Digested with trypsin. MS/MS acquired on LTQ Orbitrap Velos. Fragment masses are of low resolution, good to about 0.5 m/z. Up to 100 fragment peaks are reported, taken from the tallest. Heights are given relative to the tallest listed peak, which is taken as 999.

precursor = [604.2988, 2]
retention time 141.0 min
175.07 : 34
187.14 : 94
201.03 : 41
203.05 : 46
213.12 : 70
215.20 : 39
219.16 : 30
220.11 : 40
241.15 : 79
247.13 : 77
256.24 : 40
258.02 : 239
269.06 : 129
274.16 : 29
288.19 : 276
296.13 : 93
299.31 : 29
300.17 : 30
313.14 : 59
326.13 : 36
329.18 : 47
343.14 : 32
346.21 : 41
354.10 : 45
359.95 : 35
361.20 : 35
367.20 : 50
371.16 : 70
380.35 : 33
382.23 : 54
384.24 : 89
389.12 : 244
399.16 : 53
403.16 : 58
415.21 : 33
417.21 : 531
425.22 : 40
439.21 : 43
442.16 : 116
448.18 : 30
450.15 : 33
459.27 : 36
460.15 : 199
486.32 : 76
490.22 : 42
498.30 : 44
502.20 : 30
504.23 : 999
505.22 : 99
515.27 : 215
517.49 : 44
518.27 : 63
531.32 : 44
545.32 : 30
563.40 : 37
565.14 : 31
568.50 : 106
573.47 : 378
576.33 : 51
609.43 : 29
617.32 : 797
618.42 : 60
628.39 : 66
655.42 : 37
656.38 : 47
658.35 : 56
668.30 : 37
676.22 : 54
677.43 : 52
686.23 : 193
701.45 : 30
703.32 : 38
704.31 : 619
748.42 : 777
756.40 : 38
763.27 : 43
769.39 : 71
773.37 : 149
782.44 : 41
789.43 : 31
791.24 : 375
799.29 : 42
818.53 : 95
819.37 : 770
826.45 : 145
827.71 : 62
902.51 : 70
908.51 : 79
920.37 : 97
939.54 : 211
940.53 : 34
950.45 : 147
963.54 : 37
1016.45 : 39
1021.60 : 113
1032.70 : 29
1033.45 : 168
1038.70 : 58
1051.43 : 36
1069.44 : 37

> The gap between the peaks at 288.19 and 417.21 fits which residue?
Here the gap is 129.02, a match for glutamate (E) with its residue mass of 129.04.

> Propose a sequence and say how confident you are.
GEAMAMLSELR - almost certain

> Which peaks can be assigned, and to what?
175.07 -> y1; 187.14 -> b2; 258.02 -> b3; 288.19 -> y2; 361.20 -> a4; 371.16 -> b4-H2O; 389.12 -> b4; 399.16 -> y3-H2O; 417.21 -> y3; 442.16 -> b5-H2O; 460.15 -> b5; 504.23 -> y4; 505.22 -> y4 M+1; 617.32 -> y5; 618.42 -> y5 M+1; 686.23 -> b7-H2O; 704.31 -> b7; 748.42 -> y6; 773.37 -> b8-H2O; 791.24 -> b8; 819.37 -> y7; 920.37 -> b9; 950.45 -> y8; 1021.60 -> y9; 1033.45 -> b10

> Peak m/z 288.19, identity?
At m/z 288.19: y2, corresponding to the last 2 residues (LR), charge 1+.

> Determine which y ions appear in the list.
y1, y2, y3, y4, y5, y6, y7, y8 and y9.

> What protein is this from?
carboxypeptidase Taq (CGC21_37320, A0A3Q8IU74), residues 41 to 51; number of other genes with the same peptide: 1.

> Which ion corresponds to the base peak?
Identity of m/z 504.23: y4 - the last 4 residues (SELR), charge 1+.